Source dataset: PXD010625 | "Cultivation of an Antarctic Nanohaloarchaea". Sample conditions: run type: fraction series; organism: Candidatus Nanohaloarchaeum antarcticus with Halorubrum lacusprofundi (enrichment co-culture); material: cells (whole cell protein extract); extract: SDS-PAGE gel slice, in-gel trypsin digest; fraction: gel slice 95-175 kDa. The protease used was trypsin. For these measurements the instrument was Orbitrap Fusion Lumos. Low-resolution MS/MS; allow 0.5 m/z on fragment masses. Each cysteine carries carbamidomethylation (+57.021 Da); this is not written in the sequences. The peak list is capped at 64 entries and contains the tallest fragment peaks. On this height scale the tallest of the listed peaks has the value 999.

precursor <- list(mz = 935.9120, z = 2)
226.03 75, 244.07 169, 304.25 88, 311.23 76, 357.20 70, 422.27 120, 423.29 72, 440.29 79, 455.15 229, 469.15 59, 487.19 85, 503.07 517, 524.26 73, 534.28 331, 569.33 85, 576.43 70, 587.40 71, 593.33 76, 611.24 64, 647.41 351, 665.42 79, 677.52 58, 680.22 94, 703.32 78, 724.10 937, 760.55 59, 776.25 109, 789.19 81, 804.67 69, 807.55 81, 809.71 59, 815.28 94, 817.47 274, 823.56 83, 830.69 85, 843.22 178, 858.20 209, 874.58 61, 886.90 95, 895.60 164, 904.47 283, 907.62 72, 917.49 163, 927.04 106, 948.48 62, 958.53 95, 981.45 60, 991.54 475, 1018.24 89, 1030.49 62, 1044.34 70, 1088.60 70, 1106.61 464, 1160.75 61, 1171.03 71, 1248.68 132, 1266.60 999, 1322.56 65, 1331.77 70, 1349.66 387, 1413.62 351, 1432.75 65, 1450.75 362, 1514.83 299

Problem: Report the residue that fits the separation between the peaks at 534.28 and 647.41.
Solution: Delta = 113.13; match: leucine or isoleucine (L/I) (residue mass 113.08).

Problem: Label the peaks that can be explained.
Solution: y(2) +ER 304.25, y(4) +TE 534.28, y(5) +I 647.41, y(6) +I 760.55, y(7) +G 817.47, y(8) +S 904.47, y(9) +S 991.54, y(10) +D 1106.61, y(11) +C 1266.60, y(12) +M[Oxidation] 1413.62, y(13) +T 1514.83, b(2) +EN 244.07, b(3) +I 357.20, y(10)-18 1088.60, b(2)-18 226.03, b(4)-18 440.29, b(5)-18 587.40, precursor-18^2 927.04

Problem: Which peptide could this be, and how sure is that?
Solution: ENITM[Oxidation]CDSSGIITEER
Confidence: 0.99

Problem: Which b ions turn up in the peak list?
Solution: b2 and b3.